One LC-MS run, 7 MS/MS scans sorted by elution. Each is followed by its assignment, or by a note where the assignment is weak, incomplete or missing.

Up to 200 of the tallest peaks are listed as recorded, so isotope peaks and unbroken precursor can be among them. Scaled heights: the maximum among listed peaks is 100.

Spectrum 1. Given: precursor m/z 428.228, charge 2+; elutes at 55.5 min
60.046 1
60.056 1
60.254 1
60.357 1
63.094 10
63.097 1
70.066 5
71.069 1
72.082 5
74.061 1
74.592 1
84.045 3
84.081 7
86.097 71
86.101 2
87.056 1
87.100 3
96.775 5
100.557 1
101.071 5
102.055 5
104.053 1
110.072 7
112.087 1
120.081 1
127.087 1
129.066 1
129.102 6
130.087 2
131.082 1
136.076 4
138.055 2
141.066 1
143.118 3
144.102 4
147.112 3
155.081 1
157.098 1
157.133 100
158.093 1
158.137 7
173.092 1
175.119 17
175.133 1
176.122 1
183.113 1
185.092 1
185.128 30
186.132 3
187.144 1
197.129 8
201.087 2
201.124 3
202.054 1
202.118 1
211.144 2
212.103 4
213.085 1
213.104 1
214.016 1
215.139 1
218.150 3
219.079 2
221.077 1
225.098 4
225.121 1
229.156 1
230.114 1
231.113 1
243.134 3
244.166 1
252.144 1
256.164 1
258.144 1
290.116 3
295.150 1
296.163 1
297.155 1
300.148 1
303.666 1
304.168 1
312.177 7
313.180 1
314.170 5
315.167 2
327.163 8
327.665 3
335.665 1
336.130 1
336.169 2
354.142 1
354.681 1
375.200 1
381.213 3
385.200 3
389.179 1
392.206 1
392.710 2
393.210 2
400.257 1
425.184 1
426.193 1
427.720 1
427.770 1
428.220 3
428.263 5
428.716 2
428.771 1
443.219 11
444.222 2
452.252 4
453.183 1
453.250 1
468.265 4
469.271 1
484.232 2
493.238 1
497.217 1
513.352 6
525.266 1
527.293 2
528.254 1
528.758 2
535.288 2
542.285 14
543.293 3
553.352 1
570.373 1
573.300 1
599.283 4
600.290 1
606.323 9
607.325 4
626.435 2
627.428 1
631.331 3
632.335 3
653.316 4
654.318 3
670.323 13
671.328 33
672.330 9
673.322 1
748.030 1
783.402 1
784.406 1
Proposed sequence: ALAM(+15.99)AYAK with an M+1 precursor (99%)
Mods: oxidation on M4 | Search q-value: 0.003 | Residues whose order the peaks leave open: none
What each peak is: y1 at 147.112; y2 at 218.150; y3 at 381.213; y4 at 452.252; y5 at 599.283; y5++ at 300.148; y6 at 670.323; y6++ at 335.665; y7 at 783.402; y7++ at 392.206; b2 at 185.128; b3 at 256.164; y1-H2O at 129.102; y1-NH3 at 130.087; y2-NH3 at 201.124; y5-CH4SO at 535.288; y6-CH4SO at 606.323; y6-CH4SO++ at 303.666; b6-CH4SO at 573.300; a2 at 157.133; parent++ at 427.720; int(AM(+15.99)) at 219.079; int(AM(+15.99)A) at 290.116; int(AM(+15.99)AY) at 453.183; immonium K-NH3 at 84.081; immonium L/I at 86.097; immonium M at 104.053; immonium Y at 136.076; immonium L/I iso1 at 87.100; a2 iso1 at 158.137; b2 iso1 at 186.132; y6-CH4SO++ iso1 at 304.168; y6++ iso1 at 336.169; y7++ iso1 at 392.710; y7++ iso2 at 393.210; parent++ iso1 at 428.220; parent++ iso2 at 428.716; y4 iso1 at 453.250; y5 iso1 at 600.290; y6-CH4SO iso1 at 607.325; y6 iso1 at 671.328; y6 iso2 at 672.330; y6 iso3 at 673.322; y7 iso1 at 784.406

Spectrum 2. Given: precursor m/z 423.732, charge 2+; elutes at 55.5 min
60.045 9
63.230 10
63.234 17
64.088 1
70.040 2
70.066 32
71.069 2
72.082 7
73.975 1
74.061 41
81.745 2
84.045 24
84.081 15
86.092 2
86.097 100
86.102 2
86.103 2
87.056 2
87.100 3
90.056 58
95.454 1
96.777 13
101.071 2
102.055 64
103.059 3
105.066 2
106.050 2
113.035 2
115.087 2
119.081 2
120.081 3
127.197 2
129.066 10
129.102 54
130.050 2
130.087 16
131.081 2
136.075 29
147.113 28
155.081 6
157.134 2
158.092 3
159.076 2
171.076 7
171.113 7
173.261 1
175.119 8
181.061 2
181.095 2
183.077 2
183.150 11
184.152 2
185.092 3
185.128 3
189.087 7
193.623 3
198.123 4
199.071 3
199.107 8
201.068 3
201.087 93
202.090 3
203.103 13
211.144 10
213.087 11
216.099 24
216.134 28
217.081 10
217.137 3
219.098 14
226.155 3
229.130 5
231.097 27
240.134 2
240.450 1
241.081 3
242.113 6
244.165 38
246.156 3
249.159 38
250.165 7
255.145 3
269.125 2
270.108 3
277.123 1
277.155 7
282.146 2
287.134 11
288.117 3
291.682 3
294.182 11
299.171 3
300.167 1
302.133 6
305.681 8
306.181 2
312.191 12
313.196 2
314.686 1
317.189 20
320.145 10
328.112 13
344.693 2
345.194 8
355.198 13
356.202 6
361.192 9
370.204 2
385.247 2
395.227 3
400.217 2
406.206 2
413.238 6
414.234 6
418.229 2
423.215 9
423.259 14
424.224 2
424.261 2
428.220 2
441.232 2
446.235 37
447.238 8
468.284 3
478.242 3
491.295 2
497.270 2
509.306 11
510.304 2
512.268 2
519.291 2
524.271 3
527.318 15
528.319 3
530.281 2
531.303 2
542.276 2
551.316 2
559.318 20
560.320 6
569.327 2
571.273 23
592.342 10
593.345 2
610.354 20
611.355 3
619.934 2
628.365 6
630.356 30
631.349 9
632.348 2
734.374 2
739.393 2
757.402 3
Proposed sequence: SKTPLTEA (99%)
Mods: none | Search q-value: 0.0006 | Residues whose order the peaks leave open: S1-K2
What each peak is: y1 at 90.056; y2 at 219.098; y3 at 320.145; y5 at 530.281; b2 at 216.134; b4 at 414.234; b5 at 527.318; b6 at 628.365; b6++ at 314.686; b7 at 757.402; y2-H2O at 201.087; y3-H2O at 302.133; y5-H2O at 512.268; b2-H2O at 198.123; b2-NH3 at 199.107; b3-H2O at 299.171; b5-H2O at 509.306; b6-H2O at 610.354; b6-H2O++ at 305.681; b7-H2O at 739.393; b7-H2O++ at 370.204; a1 at 60.045; int(TPL-H2O) at 294.182; int(TPL) at 312.191; int(TPLT) at 413.238; int(PLTE) at 441.232; immonium P at 70.066; immonium T at 74.061; immonium E-H2O at 84.045; immonium K-NH3 at 84.081; immonium L/I at 86.097; immonium E at 102.055; immonium P iso1 at 71.069; immonium E iso1 at 103.059; y2-H2O iso1 at 202.090; b2 iso1 at 217.137; b6-H2O++ iso1 at 306.181; int(TPL) iso1 at 313.196; b5-H2O iso1 at 510.304; b5 iso1 at 528.319; b6-H2O iso1 at 611.355

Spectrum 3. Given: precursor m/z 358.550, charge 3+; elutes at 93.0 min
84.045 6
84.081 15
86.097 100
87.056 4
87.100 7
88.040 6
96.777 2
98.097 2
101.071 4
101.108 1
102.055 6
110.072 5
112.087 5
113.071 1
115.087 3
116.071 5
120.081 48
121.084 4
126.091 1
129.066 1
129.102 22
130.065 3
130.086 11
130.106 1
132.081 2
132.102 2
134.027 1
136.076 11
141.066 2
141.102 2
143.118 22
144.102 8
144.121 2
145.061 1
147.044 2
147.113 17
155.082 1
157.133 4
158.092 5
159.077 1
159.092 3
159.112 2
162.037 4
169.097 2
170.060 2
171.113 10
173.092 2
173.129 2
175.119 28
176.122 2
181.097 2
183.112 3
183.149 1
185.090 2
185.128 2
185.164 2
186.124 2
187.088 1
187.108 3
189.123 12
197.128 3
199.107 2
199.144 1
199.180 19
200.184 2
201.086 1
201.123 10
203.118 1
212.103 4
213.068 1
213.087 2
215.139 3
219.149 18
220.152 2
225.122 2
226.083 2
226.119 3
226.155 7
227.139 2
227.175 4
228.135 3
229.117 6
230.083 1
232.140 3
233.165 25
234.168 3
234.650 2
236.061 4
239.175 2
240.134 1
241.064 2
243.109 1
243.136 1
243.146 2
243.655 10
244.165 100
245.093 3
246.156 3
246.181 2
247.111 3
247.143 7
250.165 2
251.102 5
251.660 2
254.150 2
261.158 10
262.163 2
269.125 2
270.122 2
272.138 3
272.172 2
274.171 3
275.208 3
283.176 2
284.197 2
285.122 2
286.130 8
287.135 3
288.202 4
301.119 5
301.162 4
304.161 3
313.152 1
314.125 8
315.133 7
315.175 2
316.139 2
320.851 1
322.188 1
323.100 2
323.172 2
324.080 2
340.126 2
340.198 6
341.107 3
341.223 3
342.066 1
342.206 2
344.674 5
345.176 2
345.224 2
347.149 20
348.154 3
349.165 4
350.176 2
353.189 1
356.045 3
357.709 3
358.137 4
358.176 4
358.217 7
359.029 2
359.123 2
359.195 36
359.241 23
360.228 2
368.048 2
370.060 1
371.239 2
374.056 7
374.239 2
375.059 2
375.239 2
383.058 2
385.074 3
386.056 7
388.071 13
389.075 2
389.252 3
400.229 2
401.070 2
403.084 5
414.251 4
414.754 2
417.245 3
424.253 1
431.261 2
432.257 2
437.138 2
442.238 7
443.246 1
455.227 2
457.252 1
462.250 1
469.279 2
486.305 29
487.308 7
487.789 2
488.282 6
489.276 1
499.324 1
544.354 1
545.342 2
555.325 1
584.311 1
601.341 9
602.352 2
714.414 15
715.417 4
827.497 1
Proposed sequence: VFIIDPNKK (95%)
Mods: none | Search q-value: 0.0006 | Residues whose order the peaks leave open: none
What each peak is: y1 at 147.113; y2 at 275.208; y3 at 389.252; y4 at 486.305; y4++ at 243.655; y5++ at 301.162; y6 at 714.414; y7 at 827.497; y7++ at 414.251; y8++ at 487.789; b2 at 247.143; b3 at 360.228; y1-H2O at 129.102; y1-NH3 at 130.086; y3-H2O at 371.239; y4-NH3 at 469.279; y5-NH3 at 584.311; a2 at 219.149; int(PNK) at 340.198; int(IID) at 342.206; int(FII) at 374.239; int(DPNK) at 455.227; int(FIID) at 489.276; immonium K-NH3 at 84.081; immonium L/I at 86.097; immonium N at 87.056; immonium D at 88.040; immonium K at 101.108; immonium F at 120.081; immonium L/I iso1 at 87.100; immonium F iso1 at 121.084; y1-H2O iso1 at 130.106; a2 iso1 at 220.152; y7++ iso1 at 414.754; y4 iso1 at 487.308; y6 iso1 at 715.417

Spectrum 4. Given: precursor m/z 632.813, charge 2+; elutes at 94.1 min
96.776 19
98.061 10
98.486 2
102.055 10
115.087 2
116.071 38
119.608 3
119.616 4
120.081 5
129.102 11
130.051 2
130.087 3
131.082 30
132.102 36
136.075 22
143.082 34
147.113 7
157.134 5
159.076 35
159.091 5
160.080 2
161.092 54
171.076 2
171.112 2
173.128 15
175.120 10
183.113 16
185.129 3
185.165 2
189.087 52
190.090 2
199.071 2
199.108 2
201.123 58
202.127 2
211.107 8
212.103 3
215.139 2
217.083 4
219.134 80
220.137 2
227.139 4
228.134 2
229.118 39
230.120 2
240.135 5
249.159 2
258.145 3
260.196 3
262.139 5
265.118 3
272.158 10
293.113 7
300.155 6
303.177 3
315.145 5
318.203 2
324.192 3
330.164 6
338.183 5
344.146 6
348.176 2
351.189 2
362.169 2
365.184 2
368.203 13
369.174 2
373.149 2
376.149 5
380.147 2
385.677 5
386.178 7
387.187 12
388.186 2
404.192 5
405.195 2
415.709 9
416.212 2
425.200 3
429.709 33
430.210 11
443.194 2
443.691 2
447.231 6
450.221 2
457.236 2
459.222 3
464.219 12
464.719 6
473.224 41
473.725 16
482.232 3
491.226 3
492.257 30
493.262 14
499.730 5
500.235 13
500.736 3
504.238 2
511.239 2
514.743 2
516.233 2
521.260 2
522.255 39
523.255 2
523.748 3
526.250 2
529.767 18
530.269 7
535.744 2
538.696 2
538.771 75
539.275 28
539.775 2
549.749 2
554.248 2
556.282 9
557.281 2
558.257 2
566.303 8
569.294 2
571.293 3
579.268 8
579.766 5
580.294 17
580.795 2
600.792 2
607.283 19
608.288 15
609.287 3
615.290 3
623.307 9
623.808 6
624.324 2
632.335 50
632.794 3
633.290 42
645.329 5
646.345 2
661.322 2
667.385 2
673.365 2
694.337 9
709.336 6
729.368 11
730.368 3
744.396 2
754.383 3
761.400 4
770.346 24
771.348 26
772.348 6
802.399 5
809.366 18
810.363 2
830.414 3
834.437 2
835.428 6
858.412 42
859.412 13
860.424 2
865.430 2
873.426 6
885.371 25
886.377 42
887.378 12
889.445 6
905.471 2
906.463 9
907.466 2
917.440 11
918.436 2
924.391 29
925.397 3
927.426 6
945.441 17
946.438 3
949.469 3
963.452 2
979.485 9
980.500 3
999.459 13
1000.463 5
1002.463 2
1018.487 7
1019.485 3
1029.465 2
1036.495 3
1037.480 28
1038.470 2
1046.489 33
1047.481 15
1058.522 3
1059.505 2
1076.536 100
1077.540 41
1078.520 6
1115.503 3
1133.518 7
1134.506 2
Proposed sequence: NTPSRPTYESL (99%)
Mods: none | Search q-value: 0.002 | Residues whose order the peaks leave open: N1-R5, P6-T7
What each peak is: y1 at 132.102; y2 at 219.134; y3 at 348.176; y4 at 511.239; y6 at 709.336; b5 at 556.282; b7 at 754.383; b8 at 917.440; b8++ at 459.222; b9 at 1046.489; b9++ at 523.748; b10 at 1133.518; y2-H2O at 201.123; y3-H2O at 330.164; b2-NH3 at 199.071; b8-H2O++ at 450.221; b9-NH3 at 1029.465; b9-H2O++ at 514.743; b10-H2O at 1115.503; b10-H2O++ at 558.257; a8 at 889.445; a9 at 1018.487; immonium E at 102.055; immonium Y at 136.075; y2-H2O iso1 at 202.127; y2 iso1 at 220.137; b5 iso1 at 557.281; b8 iso1 at 918.436; a9 iso1 at 1019.485; b9 iso1 at 1047.481; b10 iso1 at 1134.506

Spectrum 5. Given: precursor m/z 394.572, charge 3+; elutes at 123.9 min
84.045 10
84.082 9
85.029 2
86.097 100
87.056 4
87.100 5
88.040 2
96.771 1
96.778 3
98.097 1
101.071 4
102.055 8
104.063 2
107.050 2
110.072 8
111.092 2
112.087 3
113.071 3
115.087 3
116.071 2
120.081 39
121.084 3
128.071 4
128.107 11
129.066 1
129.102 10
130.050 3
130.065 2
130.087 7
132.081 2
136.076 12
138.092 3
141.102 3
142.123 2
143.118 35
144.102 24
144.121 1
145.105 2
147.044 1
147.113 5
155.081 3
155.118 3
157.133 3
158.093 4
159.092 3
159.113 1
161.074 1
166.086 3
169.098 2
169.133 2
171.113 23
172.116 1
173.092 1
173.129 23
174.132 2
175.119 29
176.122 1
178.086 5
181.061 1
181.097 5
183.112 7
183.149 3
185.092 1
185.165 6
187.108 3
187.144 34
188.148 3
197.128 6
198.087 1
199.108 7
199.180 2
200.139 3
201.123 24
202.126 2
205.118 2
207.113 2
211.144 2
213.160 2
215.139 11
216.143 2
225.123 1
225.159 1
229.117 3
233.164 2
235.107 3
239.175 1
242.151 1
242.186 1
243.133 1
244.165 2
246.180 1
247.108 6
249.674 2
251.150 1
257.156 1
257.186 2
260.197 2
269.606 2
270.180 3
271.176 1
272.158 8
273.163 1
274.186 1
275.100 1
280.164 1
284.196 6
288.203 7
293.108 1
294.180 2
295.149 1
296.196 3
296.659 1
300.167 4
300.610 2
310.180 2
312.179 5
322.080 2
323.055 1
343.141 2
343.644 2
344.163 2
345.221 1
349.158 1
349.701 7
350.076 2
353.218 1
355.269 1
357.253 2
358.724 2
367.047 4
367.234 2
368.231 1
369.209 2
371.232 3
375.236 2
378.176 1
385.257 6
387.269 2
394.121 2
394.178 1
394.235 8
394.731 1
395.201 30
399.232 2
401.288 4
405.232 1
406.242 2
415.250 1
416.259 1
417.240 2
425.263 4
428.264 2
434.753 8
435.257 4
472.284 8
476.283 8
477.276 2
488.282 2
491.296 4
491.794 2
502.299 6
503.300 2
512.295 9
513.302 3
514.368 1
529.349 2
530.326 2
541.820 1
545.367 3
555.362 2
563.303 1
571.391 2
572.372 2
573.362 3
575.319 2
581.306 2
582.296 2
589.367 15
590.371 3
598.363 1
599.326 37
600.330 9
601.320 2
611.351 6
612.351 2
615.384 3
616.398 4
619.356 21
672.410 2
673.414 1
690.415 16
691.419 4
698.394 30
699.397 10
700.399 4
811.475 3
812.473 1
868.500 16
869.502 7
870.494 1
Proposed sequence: VTLGIVSSLHR (99%)
Mods: none | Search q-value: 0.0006 | Residues whose order the peaks leave open: none
What each peak is: y1 at 175.119; y2 at 312.179; y3 at 425.263; y4 at 512.295; y5 at 599.326; y5++ at 300.167; y6 at 698.394; y6++ at 349.701; y7 at 811.475; y7++ at 406.242; y8 at 868.500; y8++ at 434.753; y9++ at 491.296; y10++ at 541.820; b2 at 201.123; b4 at 371.232; y1-NH3 at 158.093; y2-NH3 at 295.149; y5-NH3 at 582.296; b2-H2O at 183.112; b3-H2O at 296.196; b4-H2O at 353.218; a2 at 173.129; int(GIV) at 270.180; int(TLG) at 272.158; int(LGI) at 284.196; immonium L/I at 86.097; immonium H at 110.072; immonium R-NH3 at 112.087; immonium L/I iso1 at 87.100; a2 iso1 at 174.132; y1 iso1 at 176.122; b2 iso1 at 202.126; int(TLG) iso1 at 273.163; y8++ iso1 at 435.257; y9++ iso1 at 491.794; y4 iso1 at 513.302; y5 iso1 at 600.330; y6 iso1 at 699.397; y6 iso2 at 700.399; y7 iso1 at 812.473; y8 iso1 at 869.502; y8 iso2 at 870.494

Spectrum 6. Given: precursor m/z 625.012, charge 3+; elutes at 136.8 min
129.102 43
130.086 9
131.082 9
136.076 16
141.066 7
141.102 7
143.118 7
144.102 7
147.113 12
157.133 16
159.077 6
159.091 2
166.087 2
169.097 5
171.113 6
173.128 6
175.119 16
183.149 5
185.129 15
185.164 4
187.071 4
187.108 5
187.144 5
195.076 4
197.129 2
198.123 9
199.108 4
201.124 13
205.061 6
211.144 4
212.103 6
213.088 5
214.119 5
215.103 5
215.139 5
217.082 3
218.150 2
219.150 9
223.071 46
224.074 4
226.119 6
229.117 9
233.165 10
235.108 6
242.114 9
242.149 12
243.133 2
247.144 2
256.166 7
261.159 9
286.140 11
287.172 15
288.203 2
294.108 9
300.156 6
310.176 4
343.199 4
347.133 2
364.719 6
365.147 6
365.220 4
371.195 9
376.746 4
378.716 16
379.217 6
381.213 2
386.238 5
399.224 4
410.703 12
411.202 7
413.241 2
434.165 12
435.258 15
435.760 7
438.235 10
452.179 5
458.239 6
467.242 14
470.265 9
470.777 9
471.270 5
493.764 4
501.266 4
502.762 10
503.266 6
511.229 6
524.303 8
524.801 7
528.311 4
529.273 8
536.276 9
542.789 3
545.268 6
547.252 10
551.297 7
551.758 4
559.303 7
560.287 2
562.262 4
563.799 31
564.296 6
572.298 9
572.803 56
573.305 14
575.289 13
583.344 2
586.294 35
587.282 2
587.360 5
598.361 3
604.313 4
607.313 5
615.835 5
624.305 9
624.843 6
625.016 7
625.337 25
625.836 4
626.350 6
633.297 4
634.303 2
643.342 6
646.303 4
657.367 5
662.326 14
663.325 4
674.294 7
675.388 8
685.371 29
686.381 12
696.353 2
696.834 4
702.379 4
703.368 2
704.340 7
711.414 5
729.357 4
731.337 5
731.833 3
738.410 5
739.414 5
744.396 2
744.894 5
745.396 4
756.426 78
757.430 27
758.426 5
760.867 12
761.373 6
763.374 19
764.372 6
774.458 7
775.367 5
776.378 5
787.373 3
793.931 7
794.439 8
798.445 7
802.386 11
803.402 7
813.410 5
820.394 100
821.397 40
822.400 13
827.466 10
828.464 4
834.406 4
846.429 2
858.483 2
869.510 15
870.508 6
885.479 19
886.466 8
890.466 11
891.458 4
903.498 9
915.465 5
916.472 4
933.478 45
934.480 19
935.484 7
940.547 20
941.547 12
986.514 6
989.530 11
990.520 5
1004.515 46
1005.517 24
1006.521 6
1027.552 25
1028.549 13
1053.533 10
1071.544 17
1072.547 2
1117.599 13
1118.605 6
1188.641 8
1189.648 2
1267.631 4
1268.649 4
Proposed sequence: TK(+57.02)VDALAIAIGTSHGAYK (45%); alternatively (+57.02)-TKVDALAIAIGTSHGAYK (25%)
What each peak is (best match): y1 at 147.113; y2 at 310.176; y3 at 381.213; y4 at 438.235; y5 at 575.289; y6 at 662.326; y7 at 763.374; y8 at 820.394; y8++ at 410.703; y9 at 933.478; y9++ at 467.242; y10 at 1004.515; y10++ at 502.762; y11 at 1117.599; y11++ at 559.303; y12 at 1188.641; y15++ at 744.396; y16++ at 793.931; b2 at 287.172; b3 at 386.238; b4 at 501.266; b6++ at 343.199; b7 at 756.426; b7++ at 378.716; b8 at 869.510; b8++ at 435.258; b9 at 940.547; b9++ at 470.777; y1-H2O at 129.102; y1-NH3 at 130.086; y8-H2O at 802.386; y9-H2O at 915.465; y9-H2O++ at 458.239; y10-H2O at 986.514; b7-H2O at 738.410; parent+++ at 625.016; int(GT-CO) at 131.082; int(GT-H2O) at 141.066; int(IG-CO) at 143.118; int(AL-CO) at 157.133; int(GT) at 159.077; int(IG) at 171.113; int(AL) at 185.129; int(DA) at 187.071; int(VD-CO) at 187.108; int(VD) at 215.103; int(AY) at 235.108; int(AIG) at 242.149; int(ALA) at 256.166; int(VDA) at 286.140; int(DAL) at 300.156; int(DALA) at 371.195; int(VDAL) at 399.224; immonium Y at 136.076; b7++ iso1 at 379.217; y8++ iso1 at 411.202; b8++ iso1 at 435.760; y10++ iso1 at 503.266; y6 iso1 at 663.325; b7 iso1 at 757.430; b7 iso2 at 758.426; y7 iso1 at 764.372; y16++ iso1 at 794.439; y8-H2O iso1 at 803.402; y8 iso1 at 821.397; y8 iso2 at 822.400; b8 iso1 at 870.508; y9-H2O iso1 at 916.472; y9 iso1 at 934.480; y9 iso2 at 935.484; b9 iso1 at 941.547; y10 iso1 at 1005.517; y10 iso2 at 1006.521; y11 iso1 at 1118.605; y12 iso1 at 1189.648

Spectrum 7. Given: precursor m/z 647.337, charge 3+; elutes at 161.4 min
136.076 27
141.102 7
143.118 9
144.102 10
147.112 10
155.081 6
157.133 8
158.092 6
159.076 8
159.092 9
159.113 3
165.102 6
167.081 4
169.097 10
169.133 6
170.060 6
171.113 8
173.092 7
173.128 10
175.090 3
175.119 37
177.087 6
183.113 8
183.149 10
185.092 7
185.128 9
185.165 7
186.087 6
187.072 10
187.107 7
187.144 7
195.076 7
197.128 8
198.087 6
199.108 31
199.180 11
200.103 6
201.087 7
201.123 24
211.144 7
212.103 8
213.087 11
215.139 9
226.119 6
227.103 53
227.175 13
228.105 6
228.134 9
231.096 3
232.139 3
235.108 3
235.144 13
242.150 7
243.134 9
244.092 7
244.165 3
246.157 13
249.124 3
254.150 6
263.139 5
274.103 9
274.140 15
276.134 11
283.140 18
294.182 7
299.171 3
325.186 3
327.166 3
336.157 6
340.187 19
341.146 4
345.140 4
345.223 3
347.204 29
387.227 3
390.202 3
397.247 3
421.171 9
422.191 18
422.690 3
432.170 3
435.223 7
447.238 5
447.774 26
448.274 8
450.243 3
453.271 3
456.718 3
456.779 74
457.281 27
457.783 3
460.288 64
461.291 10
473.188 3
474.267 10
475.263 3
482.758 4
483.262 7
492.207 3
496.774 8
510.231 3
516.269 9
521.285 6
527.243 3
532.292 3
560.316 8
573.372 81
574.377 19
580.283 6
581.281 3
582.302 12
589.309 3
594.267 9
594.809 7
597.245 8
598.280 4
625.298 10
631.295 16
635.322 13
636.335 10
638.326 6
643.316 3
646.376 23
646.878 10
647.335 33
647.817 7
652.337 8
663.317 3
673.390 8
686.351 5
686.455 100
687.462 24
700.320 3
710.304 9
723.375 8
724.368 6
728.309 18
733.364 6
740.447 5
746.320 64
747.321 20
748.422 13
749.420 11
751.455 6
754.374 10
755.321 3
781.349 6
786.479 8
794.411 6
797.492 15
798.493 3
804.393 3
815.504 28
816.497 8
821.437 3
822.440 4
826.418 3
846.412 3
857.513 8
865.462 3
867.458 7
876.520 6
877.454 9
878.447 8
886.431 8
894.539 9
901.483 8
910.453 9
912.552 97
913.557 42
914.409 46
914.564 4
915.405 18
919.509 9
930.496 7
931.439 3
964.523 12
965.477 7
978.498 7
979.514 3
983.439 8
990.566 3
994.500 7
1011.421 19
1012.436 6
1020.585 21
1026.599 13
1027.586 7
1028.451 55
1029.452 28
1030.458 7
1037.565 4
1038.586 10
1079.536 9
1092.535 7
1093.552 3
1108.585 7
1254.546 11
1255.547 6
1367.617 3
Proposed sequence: SK(+58.01)LEDDPANPELILTAR (70%)
What each peak is: y1 at 175.119; y2 at 246.157; y3 at 347.204; y4 at 460.288; y5 at 573.372; y6 at 686.455; y7 at 815.504; y8 at 912.552; y8++ at 456.779; y9 at 1026.599; b2 at 274.140; b3 at 387.227; b4 at 516.269; b5 at 631.295; b6 at 746.320; b7++ at 422.191; b8 at 914.409; b9 at 1028.451; b11 at 1254.546; y1-NH3 at 158.092; y3-H2O++ at 165.102; y7-H2O at 797.492; y8-H2O at 894.539; y8-H2O++ at 447.774; b6-H2O at 728.309; b9-NH3 at 1011.421; parent+++ at 647.335; int(PA-CO) at 141.102; int(TA-H2O) at 155.081; int(PA) at 169.097; int(TA) at 173.092; int(DP-CO) at 185.092; int(AN) at 186.087; int(LT-CO) at 187.144; int(LT-H2O) at 197.128; int(PE-CO) at 199.108; int(LI-CO) at 199.180; int(NP) at 212.103; int(DP) at 213.087; int(LT) at 215.139; int(PE) at 227.103; int(LI) at 227.175; int(LE) at 243.134; int(PAN) at 283.140; int(PEL) at 340.187; int(NPE) at 341.146; int(PELI) at 453.271; int(LEDD) at 473.188; int(PE) iso1 at 228.105; b7++ iso1 at 422.690; y8-H2O++ iso1 at 448.274; y8++ iso1 at 457.281; y8++ iso2 at 457.783; y4 iso1 at 461.291; y5 iso1 at 574.377; y6 iso1 at 687.462; b6 iso1 at 747.321; y7-H2O iso1 at 798.493; y7 iso1 at 816.497; y8 iso1 at 913.557; y8 iso2 at 914.564; b8 iso1 at 915.405; b9-NH3 iso1 at 1012.436; y9 iso1 at 1027.586; b9 iso1 at 1029.452; b9 iso2 at 1030.458; b11 iso1 at 1255.547

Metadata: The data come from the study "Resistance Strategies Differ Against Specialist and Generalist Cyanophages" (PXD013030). Experimental condition: organism: Synechococcus; treatment: cyanophage infection. The sample was digested using trypsin. The peptide ions were fragmented by HCD; the mass spectrometer was Q Exactive.